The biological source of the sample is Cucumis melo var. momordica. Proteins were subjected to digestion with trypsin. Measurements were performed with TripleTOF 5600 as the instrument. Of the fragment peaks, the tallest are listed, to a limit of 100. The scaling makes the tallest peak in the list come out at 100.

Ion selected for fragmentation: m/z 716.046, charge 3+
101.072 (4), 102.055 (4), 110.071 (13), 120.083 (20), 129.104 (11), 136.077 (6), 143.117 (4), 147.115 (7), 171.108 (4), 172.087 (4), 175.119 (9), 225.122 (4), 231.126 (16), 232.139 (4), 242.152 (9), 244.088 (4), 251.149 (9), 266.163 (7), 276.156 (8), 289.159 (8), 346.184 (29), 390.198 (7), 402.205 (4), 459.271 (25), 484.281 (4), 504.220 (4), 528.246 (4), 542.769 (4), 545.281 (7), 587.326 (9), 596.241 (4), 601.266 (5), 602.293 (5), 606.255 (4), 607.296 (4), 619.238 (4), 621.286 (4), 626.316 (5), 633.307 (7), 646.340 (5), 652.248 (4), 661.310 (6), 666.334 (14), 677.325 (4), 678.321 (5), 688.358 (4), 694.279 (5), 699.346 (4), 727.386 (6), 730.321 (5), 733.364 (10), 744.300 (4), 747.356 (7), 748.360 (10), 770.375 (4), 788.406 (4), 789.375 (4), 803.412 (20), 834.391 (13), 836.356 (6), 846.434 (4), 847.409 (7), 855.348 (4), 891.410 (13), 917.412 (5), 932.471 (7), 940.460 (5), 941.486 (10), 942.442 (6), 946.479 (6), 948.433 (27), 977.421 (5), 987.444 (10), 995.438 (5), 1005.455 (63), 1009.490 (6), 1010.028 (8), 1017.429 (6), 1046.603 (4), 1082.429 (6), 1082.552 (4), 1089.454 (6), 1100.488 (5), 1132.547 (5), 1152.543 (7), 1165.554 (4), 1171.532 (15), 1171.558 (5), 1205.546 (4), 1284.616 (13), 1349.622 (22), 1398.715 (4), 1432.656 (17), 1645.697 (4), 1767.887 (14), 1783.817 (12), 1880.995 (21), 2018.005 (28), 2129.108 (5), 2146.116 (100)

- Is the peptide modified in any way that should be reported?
  Yes, it carries carbamidomethylation on C10.

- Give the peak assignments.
  m/z 101.072: imm(Q)
m/z 102.055: imm(E)
m/z 110.071: imm(H)
m/z 129.104: y_1-18
m/z 136.077: imm(Y)
m/z 147.115: y_1
m/z 266.163: b_2
m/z 276.156: y_2
m/z 390.198: y_3
m/z 402.205: y_6^2+
m/z 666.334: y_5
m/z 699.346: y_11^2+
m/z 803.412: y_6
m/z 932.471: y_15-17^2+
m/z 940.460: y_7
m/z 1100.488: y_8
m/z 1171.532: y_9
m/z 1284.616: y_10
m/z 1767.887: y_14
m/z 1880.995: y_15
m/z 2018.005: y_16
m/z 2146.116: prec

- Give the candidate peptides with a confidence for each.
  KHLEQLLLAC(cam)HHYINEK, very high

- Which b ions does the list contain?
  b2.

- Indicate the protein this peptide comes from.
  Protein SIEVE ELEMENT OCCLUSION B (E6C27_scaffold501G001880, A0A5A7V141), residues 278 to 294.